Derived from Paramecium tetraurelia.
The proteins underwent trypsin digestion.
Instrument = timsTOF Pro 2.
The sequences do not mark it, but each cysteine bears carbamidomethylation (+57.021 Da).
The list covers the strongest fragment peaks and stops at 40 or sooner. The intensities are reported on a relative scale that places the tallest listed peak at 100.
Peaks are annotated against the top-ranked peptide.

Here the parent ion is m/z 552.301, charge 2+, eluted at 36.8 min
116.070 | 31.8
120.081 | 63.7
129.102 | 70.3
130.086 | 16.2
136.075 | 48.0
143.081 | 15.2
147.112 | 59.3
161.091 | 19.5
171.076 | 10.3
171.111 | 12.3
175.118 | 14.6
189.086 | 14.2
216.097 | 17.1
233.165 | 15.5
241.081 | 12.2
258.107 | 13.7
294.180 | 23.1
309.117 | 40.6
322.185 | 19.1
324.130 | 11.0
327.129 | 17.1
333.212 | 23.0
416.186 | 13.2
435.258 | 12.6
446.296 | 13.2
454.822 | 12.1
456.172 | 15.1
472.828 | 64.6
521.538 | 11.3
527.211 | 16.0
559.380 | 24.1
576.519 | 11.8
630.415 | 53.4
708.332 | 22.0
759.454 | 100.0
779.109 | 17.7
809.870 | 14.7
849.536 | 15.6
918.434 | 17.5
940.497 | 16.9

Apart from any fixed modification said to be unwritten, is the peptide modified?
No, none to report.

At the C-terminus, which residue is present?
K = lysine.

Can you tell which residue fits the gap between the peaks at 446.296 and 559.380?
Observed 113.084, residue mass 113.084, matched to leucine or isoleucine (L/I).

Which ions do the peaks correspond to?
ion	m/z
y1 +K	147.112
y3 +SV	333.212
y4 +L	446.296
y5 +L	559.380
y6 +A	630.415
y7 +E	759.454
y1-H2O	129.102
y1-NH3	130.086
y8-H2O(2+)	435.258
b3-H2O	327.129
b4-H2O	456.172
b5-H2O	527.211
a2	189.086

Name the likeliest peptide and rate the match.
1. ESQEALLSVK, 99%

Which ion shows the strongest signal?
The peak at m/z 759.454 is the ion y7, which here means the last 7 residues (EALLSVK), charge 1+.

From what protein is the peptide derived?
Poly [ADP-ribose] polymerase (GSPATT00033484001, A0BYL4), residues 68 to 77.

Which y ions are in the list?
y1, y3, y4, y5, y6 and y7.